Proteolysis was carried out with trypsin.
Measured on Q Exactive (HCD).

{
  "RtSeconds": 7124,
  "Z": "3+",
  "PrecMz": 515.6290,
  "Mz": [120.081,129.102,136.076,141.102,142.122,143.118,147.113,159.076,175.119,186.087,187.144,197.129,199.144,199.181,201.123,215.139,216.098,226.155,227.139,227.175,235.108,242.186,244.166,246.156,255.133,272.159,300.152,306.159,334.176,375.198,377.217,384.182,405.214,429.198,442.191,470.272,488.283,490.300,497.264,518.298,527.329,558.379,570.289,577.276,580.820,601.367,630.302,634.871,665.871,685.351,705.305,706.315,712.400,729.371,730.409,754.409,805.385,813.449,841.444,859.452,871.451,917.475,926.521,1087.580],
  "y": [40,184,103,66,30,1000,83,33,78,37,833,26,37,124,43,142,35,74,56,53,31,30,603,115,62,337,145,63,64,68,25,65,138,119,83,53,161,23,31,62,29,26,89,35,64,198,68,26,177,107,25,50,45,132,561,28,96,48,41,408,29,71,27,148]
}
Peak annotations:
m/z 147.113: y(1)
m/z 244.166: y(2)
m/z 685.351: y(7)
m/z 813.449: y(8)
m/z 580.820: y(11)²⁺
m/z 665.871: y(13)²⁺
m/z 215.139: b(2)
m/z 272.159: b(3)
m/z 129.102: y(1)-H2O
m/z 226.155: y(2)-H2O
m/z 227.139: y(2)-NH3
m/z 570.289: y(6)-H2O
m/z 334.176: y(7)-H2O²⁺
m/z 197.129: b(2)-H2O
m/z 187.144: a(2)
m/z 405.214: internal-GIYA
m/z 442.191: internal-PSAAD
m/z 136.076: immonium Y
Best hit: TIGIYAIKPSAADPK
Est. probability: 99%
Chemical formula: C71H117N17O21 | Calculated monoisotopic mass: 1543.8610 Da | Precursor error: +2.7 ppm | Explained intensity: 41% | Cleavages seen: 7 of 14 | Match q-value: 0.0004